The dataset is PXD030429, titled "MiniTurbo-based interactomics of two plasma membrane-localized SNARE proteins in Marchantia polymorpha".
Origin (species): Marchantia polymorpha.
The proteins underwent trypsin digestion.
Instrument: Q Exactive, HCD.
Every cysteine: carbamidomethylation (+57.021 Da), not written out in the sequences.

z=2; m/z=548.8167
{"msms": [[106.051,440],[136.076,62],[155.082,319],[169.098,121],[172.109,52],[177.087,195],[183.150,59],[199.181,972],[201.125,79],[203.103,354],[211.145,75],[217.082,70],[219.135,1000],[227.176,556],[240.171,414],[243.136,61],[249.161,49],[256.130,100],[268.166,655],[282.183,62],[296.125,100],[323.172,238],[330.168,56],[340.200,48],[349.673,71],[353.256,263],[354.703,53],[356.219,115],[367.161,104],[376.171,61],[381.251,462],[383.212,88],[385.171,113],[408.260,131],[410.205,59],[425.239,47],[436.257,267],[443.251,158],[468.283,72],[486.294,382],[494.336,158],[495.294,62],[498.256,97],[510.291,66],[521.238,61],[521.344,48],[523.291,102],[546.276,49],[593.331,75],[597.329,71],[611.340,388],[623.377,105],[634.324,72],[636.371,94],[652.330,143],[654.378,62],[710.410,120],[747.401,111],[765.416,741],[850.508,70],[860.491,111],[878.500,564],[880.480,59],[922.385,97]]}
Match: LIESPAPGIIS
P(correct): 99%
PTMs: none
Calculated mass: 1095.6176 Da
Precursor error: +1.2 ppm
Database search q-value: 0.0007
Species: Marchantia polymorpha
Termini: one end was not made by the enzyme
Stretches of unproven order: P5-A6, P7-G8
Ion assignments: 106.05: y1+, 155.08: int(PG), 169.10: int(PA), 199.18: a2+, 201.13: y2-H2O+, 217.08: int(ES), 219.14: y2+, 227.18: b2+, 243.14: int(IE), 256.13: int(SPA), 268.17: int(PGI), 323.17: int(PAPG), 330.17: int(IES), 356.22: b3+, 381.25: int(PGII), 385.17: int(ESPA), 425.24: b4-H2O+, 436.26: int(PAPGI), 443.25: b4+, 468.28: y5-H2O+, 486.29: y5+, 593.33: b6-H2O+, 611.34: b6+, 636.37: y7-H2O+, 654.38: y7+, 747.40: b8-H2O+, 765.42: b8+, 850.51: a9+, 860.49: b9-H2O+, 878.50: b9+